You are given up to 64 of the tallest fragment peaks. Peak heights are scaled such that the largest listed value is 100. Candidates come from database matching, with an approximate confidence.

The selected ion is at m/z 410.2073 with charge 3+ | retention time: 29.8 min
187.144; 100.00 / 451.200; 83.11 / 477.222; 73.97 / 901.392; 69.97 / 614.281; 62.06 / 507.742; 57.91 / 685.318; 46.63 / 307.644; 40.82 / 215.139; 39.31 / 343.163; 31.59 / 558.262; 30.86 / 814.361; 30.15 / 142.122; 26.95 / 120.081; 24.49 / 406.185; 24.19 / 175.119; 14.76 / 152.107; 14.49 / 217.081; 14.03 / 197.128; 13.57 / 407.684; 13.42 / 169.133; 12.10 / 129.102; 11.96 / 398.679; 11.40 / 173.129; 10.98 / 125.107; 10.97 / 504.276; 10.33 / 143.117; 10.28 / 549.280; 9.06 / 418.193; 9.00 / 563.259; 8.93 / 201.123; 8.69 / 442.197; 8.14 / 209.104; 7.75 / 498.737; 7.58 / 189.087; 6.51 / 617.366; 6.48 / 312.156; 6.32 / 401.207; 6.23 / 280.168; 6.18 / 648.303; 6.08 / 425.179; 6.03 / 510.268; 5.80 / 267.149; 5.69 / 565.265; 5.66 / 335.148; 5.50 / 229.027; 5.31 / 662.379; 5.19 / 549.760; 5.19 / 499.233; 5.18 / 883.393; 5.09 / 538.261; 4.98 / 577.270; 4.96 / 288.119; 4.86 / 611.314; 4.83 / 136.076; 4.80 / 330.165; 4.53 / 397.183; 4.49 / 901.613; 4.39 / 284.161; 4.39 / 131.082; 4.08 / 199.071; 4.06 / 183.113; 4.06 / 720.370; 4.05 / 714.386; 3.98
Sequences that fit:
1) LTLSEAHAAC(+57.02)R | 99%
Elemental formula: C50H85N17O17S
Mass error: -2.4 ppm
Matched intensity: 77%
Cleavages seen: 10 of 10
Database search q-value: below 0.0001
Source protein: Hyaluronan and proteoglycan link protein 2 (HAPLN2, Q9GZV7)
Location: 256-266
Annotated peaks:
y1: 175.119
y2: 335.148
y3: 406.185
y4: 477.222
y5: 614.281
y5²⁺: 307.644
y6: 685.318
y6²⁺: 343.163
y7: 814.361
y7²⁺: 407.684
y8: 901.392
y8²⁺: 451.200
y9²⁺: 507.742
y10²⁺: 558.262
b2: 215.139
y7-H2O²⁺: 398.679
y8-H2O²⁺: 442.197
y9-H2O²⁺: 498.737
y9-NH3²⁺: 499.233
b2-H2O: 197.128
a2: 187.144
int. LS-CO: 173.129
int. LS-H2O: 183.113
int. SE-CO: 189.087
int. SE-H2O: 199.071
int. LS: 201.123
int. AH: 209.104
int. SE: 217.081
int. SEA: 288.119
int. LSE-H2O: 312.156
int. LSE: 330.165
int. SEAH: 425.179

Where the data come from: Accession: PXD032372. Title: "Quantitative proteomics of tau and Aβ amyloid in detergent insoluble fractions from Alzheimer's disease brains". Species of origin: Homo sapiens. Sample details: material: frontal cortex; clinical group: Alzheimer's disease. Cleavage enzyme: trypsin. Spectra were acquired by HCD fragmentation; the instrument was Orbitrap Eclipse.